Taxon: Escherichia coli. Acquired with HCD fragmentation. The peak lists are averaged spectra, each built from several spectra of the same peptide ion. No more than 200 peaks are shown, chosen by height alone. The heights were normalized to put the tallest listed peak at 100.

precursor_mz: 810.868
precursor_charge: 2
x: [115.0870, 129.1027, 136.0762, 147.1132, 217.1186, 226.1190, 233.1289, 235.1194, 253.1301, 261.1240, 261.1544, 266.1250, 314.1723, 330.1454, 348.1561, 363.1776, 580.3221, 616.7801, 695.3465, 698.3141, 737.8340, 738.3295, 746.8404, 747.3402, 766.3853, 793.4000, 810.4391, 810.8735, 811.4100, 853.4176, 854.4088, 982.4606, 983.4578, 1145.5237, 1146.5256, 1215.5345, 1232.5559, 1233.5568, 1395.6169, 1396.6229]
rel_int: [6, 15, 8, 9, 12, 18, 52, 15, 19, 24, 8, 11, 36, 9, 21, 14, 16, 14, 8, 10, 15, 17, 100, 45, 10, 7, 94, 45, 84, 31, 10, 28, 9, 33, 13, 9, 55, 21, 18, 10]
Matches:
  GAPYSYESADRYNK (99%)
PTMs: none
Formula: C71H101N19O25
Bond coverage: 11 of 13
Organism: Escherichia coli
Peak assignments: y1-H2O at 129.1027, Imm-Y at 136.0762, y1 at 147.1132, b3 at 226.1190, int PY-CO at 233.1289, int PY at 261.1240, y2 at 261.1544, int PYS-H2O at 330.1454, int PYS at 348.1561, y4 at 580.3221, y10²⁺ at 616.7801, y5 at 695.3465, y11²⁺ at 698.3141, y12-NH3²⁺ at 738.3295, y12²⁺ at 746.8404, y12²⁺ M+1 at 747.3402, y6 at 766.3853, precursor²⁺ at 810.8735, y7 at 853.4176, y7 M+1 at 854.4088, y8 at 982.4606, y8 M+1 at 983.4578, y9 at 1145.5237, y9 M+1 at 1146.5256, y10-NH3 at 1215.5345, y10 at 1232.5559, y10 M+1 at 1233.5568, y11 at 1395.6169, y11 M+1 at 1396.6229